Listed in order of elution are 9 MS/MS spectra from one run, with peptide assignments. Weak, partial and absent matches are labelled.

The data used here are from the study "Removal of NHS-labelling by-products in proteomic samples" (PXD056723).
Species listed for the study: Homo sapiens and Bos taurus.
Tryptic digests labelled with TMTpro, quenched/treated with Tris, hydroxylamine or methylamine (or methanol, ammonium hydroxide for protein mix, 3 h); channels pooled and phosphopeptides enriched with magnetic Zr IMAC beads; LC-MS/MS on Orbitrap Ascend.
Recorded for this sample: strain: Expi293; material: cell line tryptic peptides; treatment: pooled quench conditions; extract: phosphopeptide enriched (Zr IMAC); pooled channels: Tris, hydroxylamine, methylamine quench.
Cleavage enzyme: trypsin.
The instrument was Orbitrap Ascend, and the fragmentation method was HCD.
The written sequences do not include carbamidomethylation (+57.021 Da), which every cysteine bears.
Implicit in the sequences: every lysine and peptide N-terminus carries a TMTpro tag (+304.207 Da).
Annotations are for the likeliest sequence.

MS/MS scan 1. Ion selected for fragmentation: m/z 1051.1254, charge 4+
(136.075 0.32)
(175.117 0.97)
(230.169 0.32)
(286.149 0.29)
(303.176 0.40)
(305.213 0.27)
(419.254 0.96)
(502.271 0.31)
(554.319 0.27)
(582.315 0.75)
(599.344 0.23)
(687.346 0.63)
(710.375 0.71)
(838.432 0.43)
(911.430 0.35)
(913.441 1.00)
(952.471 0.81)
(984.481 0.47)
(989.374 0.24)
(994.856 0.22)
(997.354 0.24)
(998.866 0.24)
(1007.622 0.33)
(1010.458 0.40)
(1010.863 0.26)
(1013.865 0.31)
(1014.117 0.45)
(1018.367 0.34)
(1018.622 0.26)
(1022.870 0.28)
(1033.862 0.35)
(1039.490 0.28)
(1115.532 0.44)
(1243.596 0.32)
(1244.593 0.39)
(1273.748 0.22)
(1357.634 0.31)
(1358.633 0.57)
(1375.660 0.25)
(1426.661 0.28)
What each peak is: nothing assigned
Top hit: no peptide assigned

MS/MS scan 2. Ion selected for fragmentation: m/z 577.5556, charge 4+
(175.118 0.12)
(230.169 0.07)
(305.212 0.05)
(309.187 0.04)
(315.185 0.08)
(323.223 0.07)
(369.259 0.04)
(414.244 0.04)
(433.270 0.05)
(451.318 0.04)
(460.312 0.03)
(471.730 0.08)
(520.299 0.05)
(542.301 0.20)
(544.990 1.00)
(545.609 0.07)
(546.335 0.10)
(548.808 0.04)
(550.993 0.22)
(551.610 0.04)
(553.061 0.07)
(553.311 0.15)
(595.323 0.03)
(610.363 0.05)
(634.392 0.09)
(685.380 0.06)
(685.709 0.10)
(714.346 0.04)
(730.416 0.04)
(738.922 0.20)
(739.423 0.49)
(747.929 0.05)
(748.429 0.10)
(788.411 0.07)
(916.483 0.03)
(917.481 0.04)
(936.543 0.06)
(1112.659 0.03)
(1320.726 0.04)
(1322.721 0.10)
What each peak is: 175.118 y1; 788.411 y15^2+; 305.212 cleaved tag; 916.483 b16^2+
Top hit: GPGESRAGPAARPPEPTAER
ID confidence: possible, 40%
Close rivals: none in contention

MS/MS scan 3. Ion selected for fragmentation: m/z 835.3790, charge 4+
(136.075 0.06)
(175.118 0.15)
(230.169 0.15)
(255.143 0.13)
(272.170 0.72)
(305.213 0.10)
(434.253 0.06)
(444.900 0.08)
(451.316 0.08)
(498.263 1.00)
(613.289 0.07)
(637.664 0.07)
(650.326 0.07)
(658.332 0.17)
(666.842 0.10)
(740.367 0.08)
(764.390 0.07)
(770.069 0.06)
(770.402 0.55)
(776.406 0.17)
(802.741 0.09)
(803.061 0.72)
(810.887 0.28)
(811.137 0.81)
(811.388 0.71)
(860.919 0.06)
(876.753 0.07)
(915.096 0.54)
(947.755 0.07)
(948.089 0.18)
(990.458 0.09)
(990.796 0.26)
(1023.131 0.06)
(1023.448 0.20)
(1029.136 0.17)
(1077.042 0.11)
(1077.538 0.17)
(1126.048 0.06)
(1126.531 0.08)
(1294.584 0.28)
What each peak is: 498.263 y4; 811.137 precursor-H3PO4^4+ M+1; 272.170 y2; 811.388 precursor-H3PO4^4+ M+2; 810.887 precursor-H3PO4^4+; 1023.448 b7; 948.089 b20^3+ M+1; 175.118 y1; 255.143 y2-NH3; 305.213 cleaved tag; 650.326 b3; 613.289 y5; 947.755 b20^3+; 434.253 b1; 136.075 imm. Y
Top hit: ESENSGDSGY[Phospho]PSEKRGELDDPEPR
ID confidence: possible, 45%
Close rivals: ESENSGDSGYPS[Phospho]EKRGELDDPEPR, unlikely, 20%; ESENSGDS[Phospho]GYPSEKRGELDDPEPR, unlikely, 15%
These differ only in where the modification sits.
Taxon: Homo sapiens

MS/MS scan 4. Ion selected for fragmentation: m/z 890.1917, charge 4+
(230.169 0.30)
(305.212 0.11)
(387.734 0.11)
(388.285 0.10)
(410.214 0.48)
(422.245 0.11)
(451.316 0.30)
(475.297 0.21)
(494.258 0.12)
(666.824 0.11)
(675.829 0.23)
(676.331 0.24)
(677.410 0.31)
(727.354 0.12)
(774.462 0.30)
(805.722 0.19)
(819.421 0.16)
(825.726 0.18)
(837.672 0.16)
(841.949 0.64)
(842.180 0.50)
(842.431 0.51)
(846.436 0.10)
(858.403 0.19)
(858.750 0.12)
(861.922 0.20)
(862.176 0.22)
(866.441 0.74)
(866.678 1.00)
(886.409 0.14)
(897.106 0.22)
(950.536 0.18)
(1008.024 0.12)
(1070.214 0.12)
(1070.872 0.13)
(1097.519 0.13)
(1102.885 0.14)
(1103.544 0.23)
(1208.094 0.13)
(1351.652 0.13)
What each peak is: nothing assigned
Top hit: no peptide assigned

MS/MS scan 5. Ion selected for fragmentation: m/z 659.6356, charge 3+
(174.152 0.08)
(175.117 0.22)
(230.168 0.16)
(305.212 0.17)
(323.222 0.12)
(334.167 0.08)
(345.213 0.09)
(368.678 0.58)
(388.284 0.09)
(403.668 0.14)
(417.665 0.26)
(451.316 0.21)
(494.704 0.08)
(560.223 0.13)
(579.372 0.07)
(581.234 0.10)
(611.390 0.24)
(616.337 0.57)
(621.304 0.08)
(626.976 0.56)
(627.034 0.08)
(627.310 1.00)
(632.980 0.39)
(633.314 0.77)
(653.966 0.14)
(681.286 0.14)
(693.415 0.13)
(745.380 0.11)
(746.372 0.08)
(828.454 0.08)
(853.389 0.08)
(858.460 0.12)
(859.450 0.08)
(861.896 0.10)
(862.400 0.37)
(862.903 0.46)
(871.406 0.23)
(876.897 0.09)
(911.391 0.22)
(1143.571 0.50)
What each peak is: nothing assigned
Top hit: unidentified

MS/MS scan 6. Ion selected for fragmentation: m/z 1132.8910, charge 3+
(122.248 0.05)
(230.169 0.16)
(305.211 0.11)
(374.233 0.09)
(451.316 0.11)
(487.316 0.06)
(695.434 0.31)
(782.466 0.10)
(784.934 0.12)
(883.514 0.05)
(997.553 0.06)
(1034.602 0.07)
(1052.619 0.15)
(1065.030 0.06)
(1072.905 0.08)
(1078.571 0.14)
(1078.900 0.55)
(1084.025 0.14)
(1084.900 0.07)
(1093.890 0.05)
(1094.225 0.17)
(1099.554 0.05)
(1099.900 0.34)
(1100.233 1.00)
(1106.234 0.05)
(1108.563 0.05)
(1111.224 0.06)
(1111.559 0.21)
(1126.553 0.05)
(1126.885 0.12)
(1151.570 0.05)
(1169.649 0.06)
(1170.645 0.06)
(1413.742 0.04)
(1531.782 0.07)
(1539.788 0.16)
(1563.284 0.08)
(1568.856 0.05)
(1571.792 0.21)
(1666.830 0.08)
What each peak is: 1100.233 precursor-H3PO4^3+; 1111.559 precursor-CH4SO^3+; 1126.885 precursor-H2O^3+; 451.316 y1; 1666.830 y8
Top hit: S[Phospho]EKS[Phospho]YRPNDYEKDNM[Oxidation]K
ID confidence: unlikely, 20%
Close rivals: S[Phospho]EKSY[Phospho]RPNDYEKDNM[Oxidation]K, unlikely, 10%; SGNRPDVDDIT[Phospho]EYCPREIISLMK, unlikely, 10%; S[Phospho]EKSYRPNDY[Phospho]EKDNM[Oxidation]K, unlikely, 5%

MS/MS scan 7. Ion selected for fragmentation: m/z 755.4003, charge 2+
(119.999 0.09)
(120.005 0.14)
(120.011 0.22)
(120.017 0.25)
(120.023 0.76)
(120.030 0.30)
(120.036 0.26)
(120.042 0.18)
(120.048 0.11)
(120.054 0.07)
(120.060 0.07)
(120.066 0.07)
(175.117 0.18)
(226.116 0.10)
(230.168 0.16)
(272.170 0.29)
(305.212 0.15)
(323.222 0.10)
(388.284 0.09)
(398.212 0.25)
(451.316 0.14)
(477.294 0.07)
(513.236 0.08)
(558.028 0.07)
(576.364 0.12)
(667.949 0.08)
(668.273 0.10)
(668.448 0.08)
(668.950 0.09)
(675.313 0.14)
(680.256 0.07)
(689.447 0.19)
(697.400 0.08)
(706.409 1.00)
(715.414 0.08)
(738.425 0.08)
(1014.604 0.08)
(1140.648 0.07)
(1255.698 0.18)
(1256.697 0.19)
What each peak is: nothing assigned
Top hit: unassigned

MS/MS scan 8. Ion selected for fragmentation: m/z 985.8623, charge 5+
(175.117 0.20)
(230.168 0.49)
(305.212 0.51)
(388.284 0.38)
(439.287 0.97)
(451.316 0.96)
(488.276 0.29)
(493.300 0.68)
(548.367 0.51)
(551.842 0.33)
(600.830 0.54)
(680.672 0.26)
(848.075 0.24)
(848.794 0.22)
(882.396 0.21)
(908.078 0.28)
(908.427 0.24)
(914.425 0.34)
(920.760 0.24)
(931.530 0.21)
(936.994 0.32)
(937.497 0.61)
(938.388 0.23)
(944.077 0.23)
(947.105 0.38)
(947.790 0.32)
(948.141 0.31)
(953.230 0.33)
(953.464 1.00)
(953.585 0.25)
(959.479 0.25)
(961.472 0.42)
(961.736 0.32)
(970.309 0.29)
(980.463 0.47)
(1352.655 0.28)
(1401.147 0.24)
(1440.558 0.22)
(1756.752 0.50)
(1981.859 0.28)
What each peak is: nothing assigned
Top hit: no confident match

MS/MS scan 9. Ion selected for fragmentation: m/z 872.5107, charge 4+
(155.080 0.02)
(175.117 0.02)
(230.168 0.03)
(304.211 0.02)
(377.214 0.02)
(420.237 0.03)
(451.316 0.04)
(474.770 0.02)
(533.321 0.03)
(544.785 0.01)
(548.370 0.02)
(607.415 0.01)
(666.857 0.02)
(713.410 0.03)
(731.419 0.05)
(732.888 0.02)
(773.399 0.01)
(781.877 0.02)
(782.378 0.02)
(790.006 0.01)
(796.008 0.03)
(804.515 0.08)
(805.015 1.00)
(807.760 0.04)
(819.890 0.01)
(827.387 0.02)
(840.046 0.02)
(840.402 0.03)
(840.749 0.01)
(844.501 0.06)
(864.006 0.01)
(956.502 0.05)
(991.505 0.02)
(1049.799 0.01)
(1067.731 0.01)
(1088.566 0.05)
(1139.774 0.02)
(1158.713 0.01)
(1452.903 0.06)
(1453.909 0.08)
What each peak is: 451.316 y1; 1067.731 y4
Top hit: KLM[Oxidation]EEISTSAAPAARPAAAKLK
ID confidence: possible, 60%
Close rivals: none in contention